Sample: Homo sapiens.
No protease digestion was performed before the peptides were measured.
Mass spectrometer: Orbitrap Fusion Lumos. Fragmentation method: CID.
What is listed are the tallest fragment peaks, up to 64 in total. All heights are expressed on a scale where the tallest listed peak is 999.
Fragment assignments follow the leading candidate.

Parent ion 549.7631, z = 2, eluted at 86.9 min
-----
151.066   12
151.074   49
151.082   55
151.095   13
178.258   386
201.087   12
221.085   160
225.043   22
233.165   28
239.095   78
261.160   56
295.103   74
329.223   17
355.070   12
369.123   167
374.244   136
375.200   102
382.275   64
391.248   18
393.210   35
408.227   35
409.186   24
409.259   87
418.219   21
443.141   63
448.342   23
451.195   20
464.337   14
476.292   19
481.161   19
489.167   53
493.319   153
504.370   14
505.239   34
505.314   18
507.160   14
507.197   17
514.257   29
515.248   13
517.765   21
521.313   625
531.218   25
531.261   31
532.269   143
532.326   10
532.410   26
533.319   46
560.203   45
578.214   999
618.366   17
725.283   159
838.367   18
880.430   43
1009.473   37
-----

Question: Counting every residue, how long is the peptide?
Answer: 9 amino acid residues.

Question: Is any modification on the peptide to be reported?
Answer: Yes, specifically oxidation on M7.

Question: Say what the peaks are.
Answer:
* 201.087 = y2-H2O
* 233.165 = a2
* 261.160 = b2
* 374.244 = b3
* 481.161 = y4
* 489.167 = PDM[+15.9949]E internal
* 493.319 = a4
* 517.765 = p-CH4SO 2+
* 521.313 = b4
* 560.203 = y5-H2O
* 578.214 = y5
* 618.366 = b5
* 725.283 = y6
* 838.367 = y7
* 880.430 = b7
* 1009.473 = b8

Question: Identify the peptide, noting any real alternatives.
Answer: FLLFPDM[+15.9949]EA (confidence 99%)

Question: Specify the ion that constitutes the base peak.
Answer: That's y5 at m/z 578.214, in other words the last 5 residues (PDMEA), charge 1+.

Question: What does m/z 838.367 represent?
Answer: The ion at m/z 838.367 is y7, corresponding to the last 7 residues (LFPDMEA), charge 1+.